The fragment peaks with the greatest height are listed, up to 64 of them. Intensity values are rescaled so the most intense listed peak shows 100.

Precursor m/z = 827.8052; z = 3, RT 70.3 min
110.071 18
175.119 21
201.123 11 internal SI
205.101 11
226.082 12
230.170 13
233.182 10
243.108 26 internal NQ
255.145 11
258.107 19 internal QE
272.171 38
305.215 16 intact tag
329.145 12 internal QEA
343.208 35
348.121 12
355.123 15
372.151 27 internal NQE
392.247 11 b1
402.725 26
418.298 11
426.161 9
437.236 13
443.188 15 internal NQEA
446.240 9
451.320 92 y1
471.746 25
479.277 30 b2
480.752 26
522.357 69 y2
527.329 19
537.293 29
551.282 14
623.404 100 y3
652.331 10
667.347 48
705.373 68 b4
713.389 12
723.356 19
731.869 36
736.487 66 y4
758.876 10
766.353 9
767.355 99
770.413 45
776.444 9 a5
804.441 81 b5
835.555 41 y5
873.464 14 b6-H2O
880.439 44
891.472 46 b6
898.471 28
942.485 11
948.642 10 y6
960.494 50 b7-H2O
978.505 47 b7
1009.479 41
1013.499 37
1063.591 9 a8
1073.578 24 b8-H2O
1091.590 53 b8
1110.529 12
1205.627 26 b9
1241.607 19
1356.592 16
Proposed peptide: [TMTpro]-SSPEVSSINQEALVLTAK[TMTpro], probability 99%
PTMs: a TMTpro tag on the N-terminus and a TMTpro tag on K18
Formula: C96[13C]14H187N23[15N]4O36
Calculated monoisotopic mass: 2480.3983 Da
Precursor error: -1.8 ppm
Bond coverage: 14 of 17
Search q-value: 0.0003
Observed mass: 2480.394 Da
Residues the ladder does not order: P3-E4, Q10-A12

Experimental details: The sample was obtained from Homo sapiens. Sample details: material: cells. The digest was prepared with trypsin. Fragmentation by HCD.